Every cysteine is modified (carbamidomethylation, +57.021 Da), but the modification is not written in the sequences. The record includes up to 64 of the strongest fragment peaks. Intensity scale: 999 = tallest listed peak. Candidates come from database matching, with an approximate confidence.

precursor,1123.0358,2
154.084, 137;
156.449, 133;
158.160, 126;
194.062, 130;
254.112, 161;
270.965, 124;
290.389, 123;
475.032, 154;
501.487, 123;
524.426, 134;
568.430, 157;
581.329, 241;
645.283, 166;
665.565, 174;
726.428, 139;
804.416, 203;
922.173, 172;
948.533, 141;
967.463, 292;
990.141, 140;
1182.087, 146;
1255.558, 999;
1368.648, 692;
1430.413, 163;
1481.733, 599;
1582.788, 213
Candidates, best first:
1. YDPSSLTLLCQYTEEQVAK, 0.90
PTMs: only the fixed ones
Chemical formula: C98H153N23O35S
Calculated monoisotopic mass: 2244.0620 Da
Bonds covered: 6 of 18
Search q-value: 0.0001
Source protein: Eukaryotic translation initiation factor 3 subunit K (TGGT1_262040, S7UXN8)
Protein positions: 27-45
Organism: Toxoplasma gondii
Measured neutral mass: 2244.057 Da
Peak labels: 1255.558 -> y10, 1368.648 -> y11, 1481.733 -> y12, 967.463 -> y8, 1582.788 -> y13, 804.416 -> y7, 645.283 -> b6-H2O

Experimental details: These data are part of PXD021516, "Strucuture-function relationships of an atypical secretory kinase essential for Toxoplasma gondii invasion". Source species: Toxoplasma gondii GT1. The enzyme used for digestion was trypsin. Instrument of acquisition: Q Exactive Plus.